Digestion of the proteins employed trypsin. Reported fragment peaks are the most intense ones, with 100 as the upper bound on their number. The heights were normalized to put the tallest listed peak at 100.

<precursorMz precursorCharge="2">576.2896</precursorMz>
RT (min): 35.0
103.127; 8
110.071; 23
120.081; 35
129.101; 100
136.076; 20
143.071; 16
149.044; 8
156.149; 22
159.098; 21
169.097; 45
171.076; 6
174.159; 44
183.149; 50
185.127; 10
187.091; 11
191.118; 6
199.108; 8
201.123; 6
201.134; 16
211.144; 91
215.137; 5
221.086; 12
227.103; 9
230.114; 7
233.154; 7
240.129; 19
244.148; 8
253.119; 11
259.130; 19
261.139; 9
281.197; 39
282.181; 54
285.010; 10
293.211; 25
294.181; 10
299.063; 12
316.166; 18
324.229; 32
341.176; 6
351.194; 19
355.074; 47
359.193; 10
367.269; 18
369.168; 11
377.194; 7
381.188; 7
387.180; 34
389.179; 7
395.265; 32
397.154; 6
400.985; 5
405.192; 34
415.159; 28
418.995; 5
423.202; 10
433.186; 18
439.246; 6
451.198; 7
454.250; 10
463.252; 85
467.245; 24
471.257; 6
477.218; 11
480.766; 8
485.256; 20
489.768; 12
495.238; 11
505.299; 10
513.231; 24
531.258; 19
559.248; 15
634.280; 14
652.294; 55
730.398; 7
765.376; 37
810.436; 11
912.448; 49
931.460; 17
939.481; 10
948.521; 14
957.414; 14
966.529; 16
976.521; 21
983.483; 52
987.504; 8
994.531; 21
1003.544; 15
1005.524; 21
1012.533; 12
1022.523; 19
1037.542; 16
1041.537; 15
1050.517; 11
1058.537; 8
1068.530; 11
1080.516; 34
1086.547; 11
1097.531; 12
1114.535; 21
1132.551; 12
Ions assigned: {"F immonium": 120.081, "y1-H2O": 129.101, "b2": 169.097, "y2": 294.181, "y6-H2O": 634.280, "y6": 652.294, "y7": 765.376, "y8": 912.448, "y9": 983.483}
Best match: APAFIGEN[Deamidated]GFK
How sure: highly likely
Calculated mass: 1150.5659 Da
Bond coverage: 5 of 10
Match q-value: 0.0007
Observed mass: 1150.565 Da
Residues whose order the peaks leave open: A1-P2, G6-G9, F10-K11